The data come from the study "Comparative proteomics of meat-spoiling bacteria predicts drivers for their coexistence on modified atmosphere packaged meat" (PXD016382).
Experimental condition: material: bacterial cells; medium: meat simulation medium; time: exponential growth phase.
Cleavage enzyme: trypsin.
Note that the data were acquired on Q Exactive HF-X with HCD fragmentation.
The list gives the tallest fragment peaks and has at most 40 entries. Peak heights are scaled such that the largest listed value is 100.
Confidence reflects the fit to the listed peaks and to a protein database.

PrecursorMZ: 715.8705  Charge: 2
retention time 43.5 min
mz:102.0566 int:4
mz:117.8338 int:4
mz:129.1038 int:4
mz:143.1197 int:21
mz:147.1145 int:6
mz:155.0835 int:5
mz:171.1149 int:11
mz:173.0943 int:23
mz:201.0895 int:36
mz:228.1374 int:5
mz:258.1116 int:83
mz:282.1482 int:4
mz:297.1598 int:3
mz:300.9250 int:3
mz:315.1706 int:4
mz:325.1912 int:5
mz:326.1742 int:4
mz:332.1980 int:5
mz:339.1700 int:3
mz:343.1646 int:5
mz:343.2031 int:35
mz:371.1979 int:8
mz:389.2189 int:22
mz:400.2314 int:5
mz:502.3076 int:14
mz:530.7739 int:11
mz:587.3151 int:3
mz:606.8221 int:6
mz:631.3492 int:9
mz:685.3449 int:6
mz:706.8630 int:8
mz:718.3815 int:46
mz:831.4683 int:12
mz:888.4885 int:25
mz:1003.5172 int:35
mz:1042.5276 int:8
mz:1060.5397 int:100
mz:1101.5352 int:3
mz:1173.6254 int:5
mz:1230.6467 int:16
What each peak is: 147.1145 y1; 332.1980 y3; 389.2189 y4; 502.3076 y5; 631.3492 y6; 718.3815 y7; 831.4683 y8; 888.4885 y9; 1003.5172 y10; 1060.5397 y11; 530.7739 y11²⁺; 1173.6254 y12; 587.3151 y12²⁺; 1230.6467 y13; 201.0895 b2; 258.1116 b3; 371.1979 b4; 129.1038 y1-H2O; 315.1706 y3-NH3; 1042.5276 y11-H2O; 606.8221 y13-H2O²⁺; 173.0943 a2; 343.2031 a4; 706.8630 precursor-H2O²⁺; 143.1197 GL-CO internal; 171.1149 GL internal; 228.1374 GLG internal; 343.1646 GLGN(+0.98) internal; 102.0566 Imm-E
Peptide call: AEGLGN(+0.98)GISELGGQK (prob. 99%)
Modifications: deamidation on N6
Elemental formula: C59H99N17O24
Backbone bonds with an ion: 12 of 14
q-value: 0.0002
Measured neutral mass: 1429.726 Da
Order not fixed by the main ion series: A1-E2, G13-Q14